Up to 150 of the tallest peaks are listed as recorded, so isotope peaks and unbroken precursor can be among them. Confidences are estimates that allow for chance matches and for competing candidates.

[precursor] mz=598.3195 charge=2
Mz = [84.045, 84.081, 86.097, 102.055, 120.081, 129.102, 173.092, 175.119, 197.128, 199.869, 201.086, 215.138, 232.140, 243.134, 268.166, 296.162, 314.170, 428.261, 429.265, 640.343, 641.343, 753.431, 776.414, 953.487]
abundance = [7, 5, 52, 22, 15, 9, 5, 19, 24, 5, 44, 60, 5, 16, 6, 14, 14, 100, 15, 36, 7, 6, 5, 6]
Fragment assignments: 175.119 y1 | 232.140 y2 | 428.261 y4 | 640.343 y6 | 753.431 y7 | 243.134 b2 | 314.170 b3 | 296.162 b3-18 | 102.055 a1 | 215.138 a2 | 173.092 int AE-28 | 197.128 int PV | 201.086 int AE | 84.045 immonium E-18 | 86.097 immonium L/I | 429.265 y4+i | 641.343 y6+i
Shortlist:
  EIAELPDPVGR	0.99
Monoisotopic mass: 1194.6245 Da
Error: -0.0 ppm

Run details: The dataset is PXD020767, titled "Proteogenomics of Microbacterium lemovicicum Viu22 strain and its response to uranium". The sample comes from Microbacterium sp. LEw-1055. Experimental condition: strain: Viu22. Cleavage enzyme: trypsin. Measurements were performed with Q Exactive HF as the instrument.